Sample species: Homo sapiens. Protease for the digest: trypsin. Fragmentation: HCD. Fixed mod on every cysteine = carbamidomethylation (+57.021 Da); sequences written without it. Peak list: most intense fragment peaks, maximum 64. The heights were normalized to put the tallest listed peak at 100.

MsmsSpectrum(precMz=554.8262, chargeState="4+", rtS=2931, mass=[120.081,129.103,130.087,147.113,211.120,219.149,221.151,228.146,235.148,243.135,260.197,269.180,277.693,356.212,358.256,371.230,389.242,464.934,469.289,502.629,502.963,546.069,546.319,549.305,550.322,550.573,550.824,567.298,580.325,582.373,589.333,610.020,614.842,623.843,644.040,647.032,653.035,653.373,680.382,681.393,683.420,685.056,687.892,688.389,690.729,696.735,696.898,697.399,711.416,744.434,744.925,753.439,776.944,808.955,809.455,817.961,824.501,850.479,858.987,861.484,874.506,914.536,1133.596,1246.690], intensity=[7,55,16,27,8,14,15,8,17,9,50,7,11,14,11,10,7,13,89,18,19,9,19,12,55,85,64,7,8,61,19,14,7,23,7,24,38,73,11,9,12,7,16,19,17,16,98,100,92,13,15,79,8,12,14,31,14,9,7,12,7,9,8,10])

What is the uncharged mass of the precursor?
Multiplying (m/z − 1.00728) by 4 gives a neutral mass of 2215.276 Da.

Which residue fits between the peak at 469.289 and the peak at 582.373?
That is a gap of 113.084, so it matches leucine or isoleucine (L/I) (residue mass 113.084).

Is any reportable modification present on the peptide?
No, none.

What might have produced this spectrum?
ARLQLELSKVREEFKELK, probability 0.99

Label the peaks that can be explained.
697.399 y(11)++ isotope; 696.898 y(11)++; 711.416 b(6); 469.289 b(4); 550.573 prec-NH3++++; 753.439 y(12)++; 653.373 b(16)+++ isotope; 550.824 prec-NH3++++ isotope; 582.373 b(5); 550.322 prec-H2O++++; 129.103 y(1)-H2O; 260.197 y(2); 653.035 b(16)+++; 817.961 y(13)++; 147.113 y(1); 589.333 y(9)++; 502.963 y(12)+++ isotope; 688.389 y(11)-NH3++; 502.629 y(12)+++; 235.148 b(4)++; 690.729 b(17)+++; 130.087 y(1)-NH3; 687.892 y(11)-H2O++; 744.925 y(12)-NH3++; 809.455 y(13)-NH3++; 356.212 b(6)++; 610.020 b(15)+++; 824.501 b(7); 464.934 y(11)+++; 744.434 y(12)-H2O++; 808.955 y(13)-H2O++; 683.420 a(6); 371.230 y(3)-H2O; 243.135 int. LE; 850.479 b(14)++; 914.536 b(15)++; 211.120 b(2)-NH3; 580.325 y(9)-H2O++; 228.146 b(2); 776.944 b(13)++; 120.081 Imm-F; 874.506 y(14)++; 389.242 y(3)

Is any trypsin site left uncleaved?
Count: 4. Location: after R2, K9, R11 and K15.

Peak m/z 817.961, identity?
m/z 817.961 is labelled y(13)++, which refers to the last 13 residues (ELSKVREEFKELK), charge 2+.

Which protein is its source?
Prelamin-A/C (LMNA, P02545), residues 100 to 117.

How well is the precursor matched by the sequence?
theoretical_mz=554.8245; error=+3.1 ppm.